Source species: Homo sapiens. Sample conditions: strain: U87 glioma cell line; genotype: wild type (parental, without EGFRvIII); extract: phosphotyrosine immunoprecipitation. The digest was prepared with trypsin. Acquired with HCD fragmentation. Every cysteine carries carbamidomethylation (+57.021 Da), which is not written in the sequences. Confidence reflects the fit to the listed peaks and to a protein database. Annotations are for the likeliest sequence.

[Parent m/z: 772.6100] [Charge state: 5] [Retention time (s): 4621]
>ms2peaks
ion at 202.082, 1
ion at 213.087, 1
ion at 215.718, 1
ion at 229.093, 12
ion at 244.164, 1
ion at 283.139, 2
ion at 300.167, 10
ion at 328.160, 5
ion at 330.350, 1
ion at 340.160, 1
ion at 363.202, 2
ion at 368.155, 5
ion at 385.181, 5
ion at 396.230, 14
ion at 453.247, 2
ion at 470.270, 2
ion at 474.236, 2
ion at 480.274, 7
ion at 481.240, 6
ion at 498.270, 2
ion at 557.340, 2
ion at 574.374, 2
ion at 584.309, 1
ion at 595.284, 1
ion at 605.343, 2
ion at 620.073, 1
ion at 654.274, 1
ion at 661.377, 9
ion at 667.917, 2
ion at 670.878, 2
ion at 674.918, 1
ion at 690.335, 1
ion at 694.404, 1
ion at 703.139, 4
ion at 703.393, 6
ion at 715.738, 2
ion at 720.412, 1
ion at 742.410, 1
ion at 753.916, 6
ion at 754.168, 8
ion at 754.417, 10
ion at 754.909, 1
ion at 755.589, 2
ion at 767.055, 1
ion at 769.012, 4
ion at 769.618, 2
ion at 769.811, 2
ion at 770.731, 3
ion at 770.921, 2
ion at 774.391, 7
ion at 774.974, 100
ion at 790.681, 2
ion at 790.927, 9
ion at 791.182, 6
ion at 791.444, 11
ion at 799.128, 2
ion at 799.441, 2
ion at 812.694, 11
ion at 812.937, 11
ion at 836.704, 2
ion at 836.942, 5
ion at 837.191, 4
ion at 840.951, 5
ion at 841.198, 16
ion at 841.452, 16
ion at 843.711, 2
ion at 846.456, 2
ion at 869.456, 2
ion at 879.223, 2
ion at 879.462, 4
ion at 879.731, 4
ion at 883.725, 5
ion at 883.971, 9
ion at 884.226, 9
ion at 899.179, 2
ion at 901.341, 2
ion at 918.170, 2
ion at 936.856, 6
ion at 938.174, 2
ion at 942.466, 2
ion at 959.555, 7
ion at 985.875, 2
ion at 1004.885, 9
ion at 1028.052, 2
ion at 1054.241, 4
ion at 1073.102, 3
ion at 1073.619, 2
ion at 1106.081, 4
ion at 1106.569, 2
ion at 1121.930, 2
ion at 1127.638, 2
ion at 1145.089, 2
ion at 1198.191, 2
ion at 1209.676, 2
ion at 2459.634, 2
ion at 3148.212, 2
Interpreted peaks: 557.340 [y5]; 694.404 [y6 +H]; 791.444 [y7 +P]; 396.230 [y7²⁺]; 959.555 [y9 +PA]; 480.274 [y9²⁺]; 1127.638 [y11 +PA]; 661.377 [y13²⁺ +PP]; 1073.102 [y20²⁺]; 715.738 [y20³⁺]; 1198.191 [y22²⁺ +HI]; 799.128 [y22³⁺]; 899.179 [y25³⁺ +SNV]; 918.170 [y26³⁺ +G]; 1054.241 [y30³⁺]; 229.093 [b3 +GGN]; 328.160 [b4 +V]; 385.181 [b5 +G]; 498.270 [b6 +I]; 368.155 [b5-NH3]; 481.240 [b6-NH3]; 595.284 [b7-NH3]; 300.167 [a4]; 470.270 [a6]; 769.012 [prec-H2O⁵⁺]; 202.082 [internal GGS]; 363.202 [internal PPPA]
Top candidate: GGNVGINSFGFGGSNVHIILRPN[Deamidated]TQPPPAPAPHATLPR (prob. 50%); alternatively GGNVGINSFGFGGSNVHIILRPNTQ[Deamidated]PPPAPAPHATLPR (prob. 30%); alternatively another sequence or form (prob. 20%)
Protein: Fatty acid synthase (FASN, P49327) | Residues: 385-422 | Organism: Homo sapiens